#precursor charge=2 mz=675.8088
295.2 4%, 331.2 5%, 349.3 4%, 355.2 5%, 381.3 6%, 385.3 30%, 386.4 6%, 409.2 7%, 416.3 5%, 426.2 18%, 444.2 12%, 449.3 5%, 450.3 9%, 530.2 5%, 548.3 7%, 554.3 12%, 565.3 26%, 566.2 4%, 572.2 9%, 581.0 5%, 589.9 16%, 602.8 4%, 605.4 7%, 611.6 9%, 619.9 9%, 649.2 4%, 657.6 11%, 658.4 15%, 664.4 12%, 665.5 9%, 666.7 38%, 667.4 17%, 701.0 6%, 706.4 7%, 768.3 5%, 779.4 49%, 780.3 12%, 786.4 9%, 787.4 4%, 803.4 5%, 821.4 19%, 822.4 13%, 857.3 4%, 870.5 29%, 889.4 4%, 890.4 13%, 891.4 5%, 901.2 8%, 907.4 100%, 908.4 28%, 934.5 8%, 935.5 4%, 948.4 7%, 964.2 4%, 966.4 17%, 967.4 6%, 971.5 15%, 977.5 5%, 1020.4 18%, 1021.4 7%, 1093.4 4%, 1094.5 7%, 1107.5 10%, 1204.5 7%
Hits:
1) GDASIQDVDTAMK, probability 0.90
Chemical formula: C54H91N15O23S | Calculated mass: 1349.6133 Da | Mass error: -7.6 ppm | Matched intensity: 59% | Cleavages seen: 10 of 12 | Order not fixed by the main ion series: G1-D2, A11-M12
Fragment assignments: y3 = 349.3; y4 = 450.3; y5 = 565.3; y6 = 664.4; y7 = 779.4; y8 = 907.4; y9 = 1020.4; y10 = 1107.5; y11++ = 589.9; b5 = 444.2; b6 = 572.2; b8 = 786.4; b9 = 901.2; b12 = 1204.5; y5-NH3 = 548.3; y8-H2O = 889.4; y8-NH3 = 890.4; b5-H2O = 426.2; b8-H2O = 768.3; a5 = 416.3; b6-H2O or y10++ = 554.3; precursor-H2O++ = 666.7; y5 M+1 = 566.2; y7 M+1 = 780.3; b8 M+1 = 787.4; y8-NH3 M+1 = 891.4; y8 M+1 = 908.4; y9 M+1 = 1021.4

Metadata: Sample from Magallana gigas. The sample: material: gill mitochondria; extract: phosphoprotein-enriched mitochondrial proteins. Protein cleavage by trypsin. Expect fragment mass errors of up to 0.5 m/z.